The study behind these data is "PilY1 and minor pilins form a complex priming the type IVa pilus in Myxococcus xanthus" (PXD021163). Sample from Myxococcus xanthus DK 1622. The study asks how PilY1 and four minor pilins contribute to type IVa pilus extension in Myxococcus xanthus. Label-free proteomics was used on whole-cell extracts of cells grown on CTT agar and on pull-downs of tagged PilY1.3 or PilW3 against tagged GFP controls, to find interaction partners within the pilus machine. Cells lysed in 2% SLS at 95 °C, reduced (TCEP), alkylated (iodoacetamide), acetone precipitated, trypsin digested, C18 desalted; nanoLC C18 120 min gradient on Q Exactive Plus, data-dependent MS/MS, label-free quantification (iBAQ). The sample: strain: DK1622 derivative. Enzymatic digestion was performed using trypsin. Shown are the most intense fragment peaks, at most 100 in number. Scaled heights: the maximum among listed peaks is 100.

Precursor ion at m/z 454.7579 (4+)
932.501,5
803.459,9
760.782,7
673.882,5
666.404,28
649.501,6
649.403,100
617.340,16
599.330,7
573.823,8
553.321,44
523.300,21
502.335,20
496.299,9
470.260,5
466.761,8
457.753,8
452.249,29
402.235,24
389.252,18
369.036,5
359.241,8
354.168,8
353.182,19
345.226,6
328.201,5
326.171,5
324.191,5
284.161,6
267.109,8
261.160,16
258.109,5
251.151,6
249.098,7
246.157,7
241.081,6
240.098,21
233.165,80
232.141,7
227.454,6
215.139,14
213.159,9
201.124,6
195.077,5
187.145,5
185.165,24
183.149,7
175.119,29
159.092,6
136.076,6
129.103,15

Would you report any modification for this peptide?
No.

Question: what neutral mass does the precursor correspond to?
Using (m/z − 1.00728) × 4, the mass is 1815.002 Da.

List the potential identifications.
{"QEIVLSTLEHLGHLAR": "near certain, 99%"}

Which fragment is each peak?
553.321 y5; 175.119 y1; 452.249 b4-18; 666.404 y6; 185.165 internal-IV-28; 402.235 y7(2+); 240.098 b2-18; 523.300 y9(2+); 353.182 b3-18; 617.340 y11(2+); 215.139 internal-TL; 803.459 y7; 213.159 internal-IV; 496.299 y4; 573.823 y10(2+); 359.241 y3; 267.109 internal-EH; 466.761 y8(2+); 354.168 b3-17; 457.753 y8-18(2+); 249.098 internal-EH-18; 246.157 y2; 201.124 internal-LS; 241.081 b2-17; 251.151 internal-HL; 932.501 y8; 258.109 b2; 470.260 b4; 673.882 y12(2+); 187.145 internal-TL-28

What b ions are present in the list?
b2 and b4.

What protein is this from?
23S rRNA (Uracil-5-)-methyltransferase RumA (rumA, Q1D5V4), residues 96 to 111.

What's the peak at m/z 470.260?
m/z 470.260 is identified as b4, representing the first 4 residues (QEIV), charge 1+.